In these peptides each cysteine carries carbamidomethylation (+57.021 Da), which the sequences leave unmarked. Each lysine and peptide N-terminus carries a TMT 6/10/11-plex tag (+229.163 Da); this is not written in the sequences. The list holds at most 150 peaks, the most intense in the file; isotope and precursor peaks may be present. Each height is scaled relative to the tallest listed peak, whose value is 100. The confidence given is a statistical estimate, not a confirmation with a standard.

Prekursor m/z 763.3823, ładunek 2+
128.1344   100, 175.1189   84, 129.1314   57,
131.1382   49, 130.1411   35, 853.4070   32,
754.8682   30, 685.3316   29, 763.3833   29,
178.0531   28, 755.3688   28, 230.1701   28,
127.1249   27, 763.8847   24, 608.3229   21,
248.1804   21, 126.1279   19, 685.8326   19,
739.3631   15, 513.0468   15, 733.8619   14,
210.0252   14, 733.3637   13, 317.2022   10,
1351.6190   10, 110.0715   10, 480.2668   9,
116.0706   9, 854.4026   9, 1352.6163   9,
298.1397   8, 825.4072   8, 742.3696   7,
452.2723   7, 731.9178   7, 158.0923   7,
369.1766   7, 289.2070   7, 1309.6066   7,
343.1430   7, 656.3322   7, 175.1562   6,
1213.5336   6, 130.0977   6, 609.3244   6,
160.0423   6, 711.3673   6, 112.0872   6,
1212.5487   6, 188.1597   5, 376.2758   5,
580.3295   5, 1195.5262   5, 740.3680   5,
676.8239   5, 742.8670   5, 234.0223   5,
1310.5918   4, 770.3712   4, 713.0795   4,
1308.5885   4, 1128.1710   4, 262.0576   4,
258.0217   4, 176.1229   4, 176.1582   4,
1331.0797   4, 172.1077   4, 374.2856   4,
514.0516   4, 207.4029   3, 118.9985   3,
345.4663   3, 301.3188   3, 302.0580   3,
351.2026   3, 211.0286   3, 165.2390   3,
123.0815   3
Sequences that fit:
1. SYQMNPMNRR [0.99]
PTMs: only the fixed ones | Formula: C60[13C]4H105N20[15N]O18S2 | Calculated monoisotopic mass: 1524.7492 Da | Bonds covered: 6 of 9 | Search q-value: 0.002 | Observed mass: 1524.750 Da
Explained peaks: 112.0872: Imm-R-NH3, 126.1279: tag reporter, 127.1249: tag reporter, 128.1344: tag reporter, 129.1314: tag reporter, 130.1411: tag reporter, 131.1382: tag reporter, 158.0923: y1-NH3, 175.1189: y1, 176.1229: y1 13C, 230.1701: intact tag, 289.2070: a1, 317.2022: b1, 343.1430: internal-MNP, 452.2723: a2, 480.2668: b2, 580.3295: a3, 608.3229: b3, 609.3244: b3 13C, 656.3322: y5-NH3, 711.3673: a4, 739.3631: b4, 740.3680: b4 13C, 754.8682: p-NH3++, 755.3688: p-NH3++ 13C, 763.3833: p++, 763.8847: p++ 13C, 770.3712: y6-NH3, 825.4072: a5, 853.4070: b5, 854.4026: b5 13C

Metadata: The peptides result from digestion with trypsin.